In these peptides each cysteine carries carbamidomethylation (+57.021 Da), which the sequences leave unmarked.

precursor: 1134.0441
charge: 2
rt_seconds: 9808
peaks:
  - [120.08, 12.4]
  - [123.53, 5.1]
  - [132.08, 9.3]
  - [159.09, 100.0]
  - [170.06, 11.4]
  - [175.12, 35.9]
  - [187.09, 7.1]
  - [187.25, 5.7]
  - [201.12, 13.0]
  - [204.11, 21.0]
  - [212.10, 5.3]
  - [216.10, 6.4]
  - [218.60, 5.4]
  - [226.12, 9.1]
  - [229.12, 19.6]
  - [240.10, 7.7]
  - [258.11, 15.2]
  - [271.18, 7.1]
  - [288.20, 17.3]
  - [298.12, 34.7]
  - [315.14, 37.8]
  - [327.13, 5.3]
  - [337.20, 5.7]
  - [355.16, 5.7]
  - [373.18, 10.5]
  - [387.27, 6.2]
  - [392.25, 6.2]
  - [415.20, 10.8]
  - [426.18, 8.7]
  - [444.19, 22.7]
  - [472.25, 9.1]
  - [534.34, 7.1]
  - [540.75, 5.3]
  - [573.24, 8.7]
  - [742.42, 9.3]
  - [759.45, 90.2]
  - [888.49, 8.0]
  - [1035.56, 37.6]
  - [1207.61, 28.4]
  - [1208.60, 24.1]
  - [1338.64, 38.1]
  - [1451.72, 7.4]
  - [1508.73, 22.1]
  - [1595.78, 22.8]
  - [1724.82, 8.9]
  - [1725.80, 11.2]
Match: VEWQESGIMGDFEPQFVLR
ID confidence: 99%
Lower-ranked matches: -
PTMs: none
Theoretical neutral mass: 2266.0729 Da
Mass error: +0.3 ppm
Matched intensity: 78%
Backbone bonds with an ion: 15 of 18
Source protein: site-specific DNA-methyltransferase (adenine-specific) (PMI2479, B4EWU6)
Species: Proteus mirabilis
Neutral mass: 2266.074 Da
Residues the ladder does not order: V1-E2, G10-D11, P14-Q15
Labelled peaks: [(120.08, "immonium F"), (159.09, "immonium W"), (175.12, "y1"), (201.12, "a2"), (226.12, "PQ internal"), (229.12, "b2"), (240.10, "QE-H2O internal"), (258.11, "QE internal"), (271.18, "y2-NH3"), (288.20, "y2"), (315.14, "WQ internal"), (355.16, "EPQ internal"), (373.18, "PQF internal"), (387.27, "y3"), (415.20, "b3"), (426.18, "EWQ-H2O internal"), (444.19, "EWQ internal"), (472.25, "PQFV internal"), (534.34, "y4"), (742.42, "y6-NH3"), (759.45, "y6"), (888.49, "y7"), (1035.56, "y8"), (1207.61, "y10"), (1338.64, "y11"), (1451.72, "y12"), (1508.73, "y13"), (1595.78, "y14"), (1724.82, "y15")]

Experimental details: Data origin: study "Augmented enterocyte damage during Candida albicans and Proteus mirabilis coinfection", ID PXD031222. Species in the dataset: Candida albicans and Proteus mirabilis HI4320. Sample details: strain: HI4320; medium: KBM cell culture medium; treatment: none (unconditioned medium); time: 5 h. For digestion, trypsin was used. MS/MS acquired on Q Exactive HF.